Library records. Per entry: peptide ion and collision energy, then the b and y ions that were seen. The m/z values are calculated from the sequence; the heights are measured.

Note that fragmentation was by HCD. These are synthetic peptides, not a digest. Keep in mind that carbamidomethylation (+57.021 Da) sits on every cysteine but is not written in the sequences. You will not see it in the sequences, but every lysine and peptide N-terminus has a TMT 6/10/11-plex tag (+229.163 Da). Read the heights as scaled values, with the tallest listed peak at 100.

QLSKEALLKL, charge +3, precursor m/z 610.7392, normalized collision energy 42
132.102 10 y1
358.229 100 b1
458.307 22 y6^2
471.313 34 b2
489.360 67 y2
522.826 63 b5^2
558.345 99 b3
602.444 51 y3
614.887 76 b7^2
671.429 45 b8^2
680.452 45 y8^2
715.528 28 y4
736.994 39 y9^2
786.565 25 y5
915.603 22 b4
1044.645 13 b5
1115.682 13 b6
1228.767 8 b7
1341.851 8 b8

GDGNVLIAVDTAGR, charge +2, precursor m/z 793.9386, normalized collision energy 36
175.119 18 y1
232.140 4 y2
287.192 7 b1
303.178 8 y3
402.219 39 b2
404.225 100 y4
459.240 5 b3
519.252 9 y5
573.283 29 b4
618.321 6 y6
672.351 45 b5
689.358 17 y7
802.442 16 y8
898.520 31 b7
915.526 18 y9
969.557 24 b8
1014.594 6 y10
1068.625 8 b9
1128.637 4 y11
1183.652 27 b10
1185.659 33 y12
1284.700 2 b11
1300.686 5 y13
1355.737 2 b12
1412.758 8 b13

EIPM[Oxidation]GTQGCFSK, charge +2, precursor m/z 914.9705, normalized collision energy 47
359.213 100 b1
376.276 13 y1
463.308 12 y2
472.297 14 b2
569.350 2 b3
610.376 6 y3
770.407 2 y4
827.428 5 y5
955.487 2 y6
1113.556 1 y8

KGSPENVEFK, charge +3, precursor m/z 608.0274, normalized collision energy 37
294.218 4 b1^2
322.728 6 b2^2
366.244 31 b3^2
376.231 2 y4^2
376.276 32 y1
479.292 41 b5^2
523.344 46 y2
536.314 100 b6^2
585.848 30 b7^2
587.428 5 b1
644.450 4 b2
650.369 43 b8^2
652.387 46 y3
723.903 6 b9^2
731.482 10 b3
751.455 16 y4
865.498 15 y5
957.577 6 b5
994.541 3 y6
1071.620 9 b6
1091.593 13 y7
1170.688 4 b7
1235.647 6 y9
1299.731 8 b8

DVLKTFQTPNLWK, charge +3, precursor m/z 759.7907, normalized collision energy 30
345.197 12 b1
376.276 21 y1
443.771 18 y5^2
444.266 14 b2
457.807 12 b4^2
494.295 4 y6^2
508.331 12 b5^2
557.350 3 b3
562.355 26 y2
581.865 27 b6^2
645.895 65 b7^2
675.439 10 y3
696.419 100 b8^2
789.482 8 y4
801.966 17 b10^2
858.508 22 b11^2
861.011 7 y10^2
886.535 57 y5
914.608 3 b4
917.553 6 y11^2
951.548 5 b12^2
967.087 8 y12^2
987.582 14 y6
1115.641 5 y7
1262.709 4 y8
1290.782 4 b7
1363.757 4 y9
1391.830 5 b8

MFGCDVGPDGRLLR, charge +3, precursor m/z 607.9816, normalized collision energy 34
175.119 17 y1
307.708 59 y5^2
361.211 7 b1
413.748 3 y7^2
442.259 7 y8^2
491.793 100 y9^2
508.279 7 b2
565.301 3 b3
614.410 3 y5
731.367 7 y13^2
824.413 7 b13^2
840.358 38 b5
1208.528 3 b9

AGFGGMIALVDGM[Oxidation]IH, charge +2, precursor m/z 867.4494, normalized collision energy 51
156.077 100 y1
269.161 7 y2
301.207 17 b1
358.229 16 b2
505.297 10 b3
562.319 12 b4
619.340 53 b5
750.381 52 b6
863.465 14 b7
934.502 9 b8

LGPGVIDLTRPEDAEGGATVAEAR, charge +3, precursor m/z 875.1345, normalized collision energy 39
175.119 56 y1
246.156 100 y2
343.254 61 b1
375.199 6 y3
400.276 39 b2
446.236 8 y4
545.304 6 y5
554.350 19 b4
626.385 19 b10^2
646.352 6 y6
653.418 39 b5
739.432 6 b12^2
764.871 3 y15^2
766.502 11 b6
774.410 6 y8
796.946 58 b13^2
815.395 6 y16^2
831.432 39 y9
832.464 17 b14^2
871.937 83 y17^2
881.529 64 b7
896.986 14 b15^2
925.497 8 b16^2
929.451 8 y18^2
954.007 17 b17^2
960.474 11 y10
985.993 8 y19^2
989.526 11 b18^2
994.613 6 b8
1031.512 89 y11
1040.050 22 b19^2
1064.037 3 y21^2
1089.584 6 b20^2
1095.661 3 b9
1112.564 17 y22^2
1125.102 6 b21^2
1141.075 39 y23^2
1146.539 17 y12
1189.624 17 b22^2
1225.142 14 b23^2
1372.634 44 y14

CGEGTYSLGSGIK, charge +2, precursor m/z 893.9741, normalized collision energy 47
376.276 99 y1
390.201 100 b1
447.222 42 b2
489.360 10 y2
546.381 16 y3
576.265 58 b3
633.286 40 b4
633.413 10 y4
690.435 15 y5
734.334 38 b5
803.519 5 y6
890.551 4 y7
897.397 16 b6
984.429 14 b7
1053.614 1 y8
1097.513 2 b8
1154.535 3 b9